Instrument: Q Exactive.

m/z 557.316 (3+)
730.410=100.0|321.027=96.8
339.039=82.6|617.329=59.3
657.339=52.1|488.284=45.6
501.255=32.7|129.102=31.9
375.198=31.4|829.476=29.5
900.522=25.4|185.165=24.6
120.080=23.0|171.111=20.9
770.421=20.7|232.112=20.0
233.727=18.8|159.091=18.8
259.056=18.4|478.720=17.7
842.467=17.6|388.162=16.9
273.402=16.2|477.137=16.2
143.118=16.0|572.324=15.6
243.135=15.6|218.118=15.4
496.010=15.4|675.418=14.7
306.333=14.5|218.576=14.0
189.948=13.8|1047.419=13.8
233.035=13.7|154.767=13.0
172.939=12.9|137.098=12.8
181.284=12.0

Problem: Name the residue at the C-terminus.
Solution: Lysine, i.e. K.

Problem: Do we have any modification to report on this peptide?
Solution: The answer is yes: carbamidomethylation on C1.

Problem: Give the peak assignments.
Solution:
  375.198 y3+ +NNK
  488.284 y4+ +L
  617.329 y5+ +E
  730.410 y6+ +L
  829.476 y7+ +V
  900.522 y8+ +A
  388.162 b4+
  501.255 b5+ +L
  657.339 b7+ +VG
  770.421 b8+ +L
  129.102 y1-H2O+
  232.112 a2+
  143.118 int(GL-CO)
  171.111 int(GL)
  243.135 int(LE)

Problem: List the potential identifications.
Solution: C[Carbamidomethyl]VGALVGLAVLELNNK, probability 99%

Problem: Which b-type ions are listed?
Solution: b4, b5, b7 and b8.

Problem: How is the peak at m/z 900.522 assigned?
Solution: The peak at m/z 900.522 is assigned to y8+, which represents the last 8 residues (AVLELNNK), charge 1+.

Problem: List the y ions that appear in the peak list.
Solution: y3, y4, y5, y6, y7 and y8.

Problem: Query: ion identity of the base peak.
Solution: The signal at m/z 730.410 is annotated y6+: the last 6 residues (LELNNK), charge 1+.